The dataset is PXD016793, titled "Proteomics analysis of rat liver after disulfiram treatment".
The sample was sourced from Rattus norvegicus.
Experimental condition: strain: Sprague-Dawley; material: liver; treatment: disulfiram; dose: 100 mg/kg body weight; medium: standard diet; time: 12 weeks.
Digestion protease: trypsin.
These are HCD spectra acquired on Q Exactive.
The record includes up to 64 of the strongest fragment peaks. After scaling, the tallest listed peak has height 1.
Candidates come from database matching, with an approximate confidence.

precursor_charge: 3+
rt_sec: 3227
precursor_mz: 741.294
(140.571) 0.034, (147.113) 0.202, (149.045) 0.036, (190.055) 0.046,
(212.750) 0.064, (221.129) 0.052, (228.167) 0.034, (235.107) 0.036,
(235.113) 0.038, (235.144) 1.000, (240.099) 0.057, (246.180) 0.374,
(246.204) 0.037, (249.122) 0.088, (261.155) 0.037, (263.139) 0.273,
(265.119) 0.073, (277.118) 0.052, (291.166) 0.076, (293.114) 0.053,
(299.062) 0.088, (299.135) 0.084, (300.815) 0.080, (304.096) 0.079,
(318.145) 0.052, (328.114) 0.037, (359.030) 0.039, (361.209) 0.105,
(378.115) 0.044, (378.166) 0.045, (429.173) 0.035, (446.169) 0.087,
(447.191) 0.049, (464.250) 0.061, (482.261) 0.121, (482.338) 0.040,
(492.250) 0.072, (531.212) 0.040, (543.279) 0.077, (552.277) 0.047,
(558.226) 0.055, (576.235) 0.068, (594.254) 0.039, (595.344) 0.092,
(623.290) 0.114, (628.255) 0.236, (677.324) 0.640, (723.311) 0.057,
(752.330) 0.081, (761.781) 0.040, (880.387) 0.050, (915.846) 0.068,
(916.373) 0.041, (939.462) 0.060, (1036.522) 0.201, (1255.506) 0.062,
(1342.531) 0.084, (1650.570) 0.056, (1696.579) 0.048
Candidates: {"VYEGM(ox)M(ox)HSSC(cam)QQEMMDVK": 0.99}
Chemical formula: C88H140N24O33S5 | Intensity explained: 49% | Bond coverage: 11 of 17 | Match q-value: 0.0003 | From protein: Acyl-protein thioesterase 1 (Lypla1, P70470) | Location: 202-219 | Measured neutral mass: 2220.860 Da
Peak annotations:
a2 235.144
y2 246.180
b2 263.139
y10²⁺ 628.255
y1 147.113
y5 623.290
y3 361.209
y11 1342.531
y6 752.330
internal YE-CO 265.119
y4 492.250
y15²⁺ 915.846
y9-NH3²⁺ 576.235
y10 1255.506
internal YE 293.114
y7 880.387
internal MMD 378.115